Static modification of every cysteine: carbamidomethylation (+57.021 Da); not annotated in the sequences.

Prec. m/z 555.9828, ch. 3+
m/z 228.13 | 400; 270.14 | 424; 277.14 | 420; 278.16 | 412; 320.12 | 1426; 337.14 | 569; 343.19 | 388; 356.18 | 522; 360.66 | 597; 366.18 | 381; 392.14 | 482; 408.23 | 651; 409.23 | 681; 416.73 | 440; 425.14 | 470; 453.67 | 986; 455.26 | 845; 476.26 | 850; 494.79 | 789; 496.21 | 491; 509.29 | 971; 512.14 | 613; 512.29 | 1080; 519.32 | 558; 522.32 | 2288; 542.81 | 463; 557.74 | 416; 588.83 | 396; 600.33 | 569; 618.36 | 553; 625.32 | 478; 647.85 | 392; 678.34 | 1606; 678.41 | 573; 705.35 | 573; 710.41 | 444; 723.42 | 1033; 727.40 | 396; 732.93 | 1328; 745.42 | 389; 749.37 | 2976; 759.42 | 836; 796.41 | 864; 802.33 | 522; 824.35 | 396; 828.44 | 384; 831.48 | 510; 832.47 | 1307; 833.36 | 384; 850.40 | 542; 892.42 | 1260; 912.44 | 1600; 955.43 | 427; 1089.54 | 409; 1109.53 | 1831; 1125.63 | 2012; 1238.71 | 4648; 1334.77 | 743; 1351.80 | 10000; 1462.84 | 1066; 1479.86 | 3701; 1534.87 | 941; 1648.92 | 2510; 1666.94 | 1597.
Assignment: WQLLHRPQVGYIR
Conf.: very high
PTMs: none
Molecular formula: C78H120N24O17
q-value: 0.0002
Protein match: Thrombospondin-3 (THBS3, P49746)
Order not fixed by the main ion series: P7-R13
Peaks accounted for:
| m/z | ion |
|---|---|
| 832.47 | y7 |
| 494.79 | y8^2+ |
| 1125.63 | y9 |
| 1238.71 | y10 |
| 1351.80 | y11 |
| 1479.86 | y12 |
| 408.23 | y7-17^2+ |
| 1334.77 | y11-17 |
| 1462.84 | y12-17 |
| 409.23 | b6-17^2+ |

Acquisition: Species sampled: Homo sapiens. The study examines how metabolic syndrome relates to restenosis after stenting in peripheral arterial disease, profiling the proteome and lysine 2-hydroxyisobutyrylation (Khib) in human femoral artery tissue. Whole-proteome and Khib-modified peptide analyses were performed on restenotic vessels from patients with and without metabolic syndrome. Digestion protease: trypsin. Data were collected on timsTOF Pro. The peak lists were processed by MaxQuant, which moves fragments of known charge to their 1+ m/z.